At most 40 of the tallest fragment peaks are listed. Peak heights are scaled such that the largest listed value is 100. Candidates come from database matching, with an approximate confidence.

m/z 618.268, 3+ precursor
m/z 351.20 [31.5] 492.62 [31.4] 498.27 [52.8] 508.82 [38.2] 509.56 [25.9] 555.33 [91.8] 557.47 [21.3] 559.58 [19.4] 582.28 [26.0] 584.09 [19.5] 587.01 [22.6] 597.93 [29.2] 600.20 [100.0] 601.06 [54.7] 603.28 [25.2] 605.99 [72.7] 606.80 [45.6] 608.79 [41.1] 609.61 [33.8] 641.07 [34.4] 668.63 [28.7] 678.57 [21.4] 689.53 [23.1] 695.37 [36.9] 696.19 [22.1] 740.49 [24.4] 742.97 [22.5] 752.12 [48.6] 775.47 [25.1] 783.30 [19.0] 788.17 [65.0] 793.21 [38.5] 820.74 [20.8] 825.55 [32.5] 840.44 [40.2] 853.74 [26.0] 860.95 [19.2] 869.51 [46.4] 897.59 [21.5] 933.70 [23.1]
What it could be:
- YSEDSSAESGGDLGFFGK: 99%
Chemical formula: C80H113N19O32
Cleavages seen: 11 of 17
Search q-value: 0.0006
Fragment annotation: {"555.33": "y5", "498.27": "y4", "752.12": "b15 2+", "840.44": "y8", "825.55": "b16 2+", "351.20": "y3", "492.62": "y10 2+", "853.74": "b17 2+", "582.28": "b5", "742.97": "b15-H2O 2+", "897.59": "y9", "678.57": "b14 2+", "557.47": "y11 2+", "783.30": "y7"}

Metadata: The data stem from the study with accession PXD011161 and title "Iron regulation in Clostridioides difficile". Sampled organism(s): Clostridioides difficile 050-P50-2011. The study examines how Clostridioides difficile adapts to iron limitation and what role the ferric uptake regulator Fur plays, using transcriptomics, proteomics and metabolomics. Wild type and a fur mutant were grown in minimal medium with low (0.2 µM) or high (15 µM) iron and harvested in exponential phase. Sample conditions: material: cells (cytoplasmic proteome); genotype: wild type; treatment: low iron; dose: 0.2 µM iron; time: exponential growth phase; medium: Clostridium difficile minimal medium (CDMM). Digestion of the proteins employed trypsin. MS instrument: LTQ Orbitrap Elite | fragmentation: CID. Fragment m/z values are accurate only to about 0.5.